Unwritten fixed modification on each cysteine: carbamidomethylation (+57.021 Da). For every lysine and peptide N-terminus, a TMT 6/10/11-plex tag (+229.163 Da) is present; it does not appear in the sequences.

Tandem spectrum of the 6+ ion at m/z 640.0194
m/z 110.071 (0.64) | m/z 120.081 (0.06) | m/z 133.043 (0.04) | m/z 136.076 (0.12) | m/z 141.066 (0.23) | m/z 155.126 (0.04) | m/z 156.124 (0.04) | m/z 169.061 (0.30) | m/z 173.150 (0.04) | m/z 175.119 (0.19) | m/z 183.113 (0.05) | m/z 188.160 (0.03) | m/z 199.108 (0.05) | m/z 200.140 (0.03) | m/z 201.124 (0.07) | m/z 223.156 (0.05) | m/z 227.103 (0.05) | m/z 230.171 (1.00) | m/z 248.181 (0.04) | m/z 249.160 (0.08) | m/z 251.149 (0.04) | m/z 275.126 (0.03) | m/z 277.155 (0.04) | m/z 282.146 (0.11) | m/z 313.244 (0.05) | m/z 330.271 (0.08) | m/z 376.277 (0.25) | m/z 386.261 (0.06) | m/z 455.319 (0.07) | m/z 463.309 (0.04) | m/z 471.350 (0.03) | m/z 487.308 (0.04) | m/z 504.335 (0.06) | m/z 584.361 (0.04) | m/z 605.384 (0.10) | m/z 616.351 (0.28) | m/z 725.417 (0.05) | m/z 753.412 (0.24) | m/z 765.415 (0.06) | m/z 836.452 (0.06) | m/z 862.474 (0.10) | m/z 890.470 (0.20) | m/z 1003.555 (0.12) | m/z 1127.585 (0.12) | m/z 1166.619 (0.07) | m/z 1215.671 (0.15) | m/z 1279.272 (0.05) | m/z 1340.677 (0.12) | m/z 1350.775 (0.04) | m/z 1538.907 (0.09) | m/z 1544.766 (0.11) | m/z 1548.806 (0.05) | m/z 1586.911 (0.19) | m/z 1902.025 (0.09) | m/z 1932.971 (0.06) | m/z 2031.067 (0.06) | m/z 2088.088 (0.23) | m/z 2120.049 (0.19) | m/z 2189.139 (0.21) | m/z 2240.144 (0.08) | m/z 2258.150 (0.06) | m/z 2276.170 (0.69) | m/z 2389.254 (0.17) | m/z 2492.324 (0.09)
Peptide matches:
  ALSDHHIYLEGTLLKPNM[+15.9949]VTPGHACTQK (high, 85%)
Elemental formula: C161[13C]12H279N42[15N]3O48S2; Calculated mass: 3834.0529 Da; Share of listed intensity explained: 44%; Backbone bonds with an ion: 11 of 27; Source protein: Fructose-bisphosphate aldolase A (ALDOA, P04075); Order taken from the database: A1-D4, L9-T20, P21-H23
Peak identities:
m/z 110.071 (0.64) "H immonium" | m/z 120.081 (0.06) "?" | m/z 133.043 (0.04) "C(cam) immonium" | m/z 136.076 (0.12) "Y immonium" | m/z 141.066 (0.23) "?" | m/z 155.126 (0.04) "?" | m/z 156.124 (0.04) "?" | m/z 169.061 (0.30) "?" | m/z 173.150 (0.04) "?" | m/z 175.119 (0.19) "?" | m/z 183.113 (0.05) "?" | m/z 188.160 (0.03) "?" | m/z 199.108 (0.05) "?" | m/z 200.140 (0.03) "?" | m/z 201.124 (0.07) "?" | m/z 223.156 (0.05) "?" | m/z 227.103 (0.05) "?" | m/z 230.171 (1.00) "cleaved tag" | m/z 248.181 (0.04) "?" | m/z 249.160 (0.08) "?" | m/z 251.149 (0.04) "?" | m/z 275.126 (0.03) "?" | m/z 277.155 (0.04) "?" | m/z 282.146 (0.11) "?" | m/z 313.244 (0.05) "?" | m/z 330.271 (0.08) "?" | m/z 376.277 (0.25) "y1" | m/z 386.261 (0.06) "?" | m/z 455.319 (0.07) "?" | m/z 463.309 (0.04) "?" | m/z 471.350 (0.03) "?" | m/z 487.308 (0.04) "y2-17" | m/z 504.335 (0.06) "y2" | m/z 584.361 (0.04) "?" | m/z 605.384 (0.10) "y3" | m/z 616.351 (0.28) "b4" | m/z 725.417 (0.05) "a5" | m/z 753.412 (0.24) "b5" | m/z 765.415 (0.06) "y4" | m/z 836.452 (0.06) "y5" | m/z 862.474 (0.10) "a6" | m/z 890.470 (0.20) "b6" | m/z 1003.555 (0.12) "b7" | m/z 1127.585 (0.12) "y8" | m/z 1166.619 (0.07) "b8" | m/z 1215.671 (0.15) "?" | m/z 1279.272 (0.05) "?" | m/z 1340.677 (0.12) "?" | m/z 1350.775 (0.04) "?" | m/z 1538.907 (0.09) "?" | m/z 1544.766 (0.11) "?" | m/z 1548.806 (0.05) "b12-18" | m/z 1586.911 (0.19) "?" | m/z 1902.025 (0.09) "?" | m/z 1932.971 (0.06) "?" | m/z 2031.067 (0.06) "?" | m/z 2088.088 (0.23) "?" | m/z 2120.049 (0.19) "?" | m/z 2189.139 (0.21) "?" | m/z 2240.144 (0.08) "?" | m/z 2258.150 (0.06) "?" | m/z 2276.170 (0.69) "?" | m/z 2389.254 (0.17) "?" | m/z 2492.324 (0.09) "?"

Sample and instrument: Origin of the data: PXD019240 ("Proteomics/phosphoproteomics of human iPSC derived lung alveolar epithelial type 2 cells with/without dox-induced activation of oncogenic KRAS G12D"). Taxon: Homo sapiens. The sample: strain: iPSC line with NKX2-1 GFP and SFTPC tdTomato reporters; material: iPSC-derived alveolar epithelial type 2 cells; genotype: doxycycline-inducible KRAS G12D in AAVS1; extract: whole proteome; tmt mix: doxycycline vs vehicle. Protease used: trypsin. The measurements were made on Q Exactive HF-X. Fragment m/z values are singly charged equivalents where a charge could be assigned, and as recorded otherwise.